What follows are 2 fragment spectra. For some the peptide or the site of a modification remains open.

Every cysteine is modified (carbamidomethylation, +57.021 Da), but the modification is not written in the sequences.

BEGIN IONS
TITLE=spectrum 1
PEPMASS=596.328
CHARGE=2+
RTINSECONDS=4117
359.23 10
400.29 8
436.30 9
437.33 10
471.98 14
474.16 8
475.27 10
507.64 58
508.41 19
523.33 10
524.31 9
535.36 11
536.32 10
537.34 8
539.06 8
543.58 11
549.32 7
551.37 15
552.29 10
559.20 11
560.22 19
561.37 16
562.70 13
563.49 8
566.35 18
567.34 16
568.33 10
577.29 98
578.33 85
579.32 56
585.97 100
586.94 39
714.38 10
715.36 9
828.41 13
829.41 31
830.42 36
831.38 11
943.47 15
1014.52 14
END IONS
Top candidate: none found
Precursor neutral mass: 1190.641 Da

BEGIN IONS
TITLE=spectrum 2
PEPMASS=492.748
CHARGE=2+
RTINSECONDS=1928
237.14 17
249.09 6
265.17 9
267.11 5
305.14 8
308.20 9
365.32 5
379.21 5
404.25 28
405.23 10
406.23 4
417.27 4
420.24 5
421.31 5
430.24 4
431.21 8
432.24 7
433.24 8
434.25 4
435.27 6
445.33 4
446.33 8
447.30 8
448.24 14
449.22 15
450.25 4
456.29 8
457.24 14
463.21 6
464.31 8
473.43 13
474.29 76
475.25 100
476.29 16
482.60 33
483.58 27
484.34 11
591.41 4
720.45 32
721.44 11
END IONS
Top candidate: unknown
Precursor neutral mass: 983.481 Da

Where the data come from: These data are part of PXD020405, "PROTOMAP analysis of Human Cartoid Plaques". Species: Homo sapiens. Sample details: material: carotid atherosclerotic plaque tissue; clinical group: carotid atherosclerosis; method: SDS-PAGE in-gel tryptic digest, label-free LC-MS/MS; fraction: gel band 12. Enzyme used for proteolysis: trypsin. Fragmentation was done with CID. MS2 resolution: low (0.5 m/z tolerance).